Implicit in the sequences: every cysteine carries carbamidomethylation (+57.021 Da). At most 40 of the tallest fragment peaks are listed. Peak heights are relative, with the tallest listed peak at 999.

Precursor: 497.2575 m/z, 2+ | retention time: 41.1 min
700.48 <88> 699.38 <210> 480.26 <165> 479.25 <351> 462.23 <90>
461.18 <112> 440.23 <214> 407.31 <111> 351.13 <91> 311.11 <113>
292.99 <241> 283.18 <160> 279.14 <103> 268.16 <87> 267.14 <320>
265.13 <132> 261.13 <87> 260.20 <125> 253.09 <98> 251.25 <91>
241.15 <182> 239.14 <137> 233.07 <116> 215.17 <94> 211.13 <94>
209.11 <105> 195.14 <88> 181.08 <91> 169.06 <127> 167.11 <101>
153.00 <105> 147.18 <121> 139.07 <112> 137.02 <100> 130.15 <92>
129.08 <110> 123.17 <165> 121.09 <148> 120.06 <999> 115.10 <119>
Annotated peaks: [(147.18, "y1 +K"), (260.20, "y2 +I"), (407.31, "y3 +F"), (699.38, "y5 +YE"), (129.08, "y1-H2O"), (440.23, "b3-H2O"), (267.14, "a2"), (700.48, "y5 iso1")]
Assignment: FFYEFIK 99%
Mass error: -0.3 ppm
Intensity explained: 21%
Bonds covered: 4 of 6
From protein: Trigger factor (tig, Q8K991)
Protein positions: 74-80
Stretches of unproven order: Y3-E4

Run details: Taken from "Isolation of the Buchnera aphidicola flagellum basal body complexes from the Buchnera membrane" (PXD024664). Sampled organism(s): Buchnera aphidicola str. APS (Acyrthosiphon pisum). Sample details: strain: APS (symbiont of Acyrthosiphon pisum); material: Buchnera cells isolated from pea aphids; host: Acyrthosiphon pisum line LSR1, 4th instar. Proteolysis: trypsin. Measured on Orbitrap Fusion. The fragment scans are low resolution (about ±0.5 m/z).